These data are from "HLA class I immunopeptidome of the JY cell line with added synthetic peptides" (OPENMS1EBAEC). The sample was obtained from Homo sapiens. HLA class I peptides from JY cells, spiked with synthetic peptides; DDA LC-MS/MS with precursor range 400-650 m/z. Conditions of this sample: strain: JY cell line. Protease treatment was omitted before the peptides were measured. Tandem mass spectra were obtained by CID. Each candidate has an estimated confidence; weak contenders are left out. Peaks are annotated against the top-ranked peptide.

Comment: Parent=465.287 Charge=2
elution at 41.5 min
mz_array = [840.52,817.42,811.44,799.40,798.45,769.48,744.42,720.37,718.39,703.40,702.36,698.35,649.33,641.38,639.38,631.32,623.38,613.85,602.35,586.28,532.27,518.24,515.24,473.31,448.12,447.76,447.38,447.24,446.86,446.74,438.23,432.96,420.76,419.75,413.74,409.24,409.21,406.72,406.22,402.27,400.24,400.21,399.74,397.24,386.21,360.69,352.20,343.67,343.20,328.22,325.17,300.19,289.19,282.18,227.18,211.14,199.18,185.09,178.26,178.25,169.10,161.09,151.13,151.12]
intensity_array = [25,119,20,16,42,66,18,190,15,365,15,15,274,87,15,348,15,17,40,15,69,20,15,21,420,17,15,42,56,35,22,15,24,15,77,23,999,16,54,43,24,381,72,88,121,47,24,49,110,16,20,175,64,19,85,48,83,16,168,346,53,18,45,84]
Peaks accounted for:
ion	m/z
y2	161.09
y3	289.19
y4	402.27
y5	473.31
y6	602.35
y7	703.40
y7^2	352.20
b2	227.18
b3	328.22
b6	641.38
b7	769.48
b8	840.52
b8^2	420.76
y7-H2O^2	343.20
y8-H2O^2	399.74
b6-H2O	623.38
a2	199.18
Sequence: ILTEAIKAA
Confidence: 99%
Modifications: none
Molecular formula: C42H76N10O13
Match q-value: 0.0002
Source protein: Ribonucleases P/MRP protein subunit POP1 (POP1, Q99575)
Location: 442-450
Species: Homo sapiens
Observed mass: 928.559 Da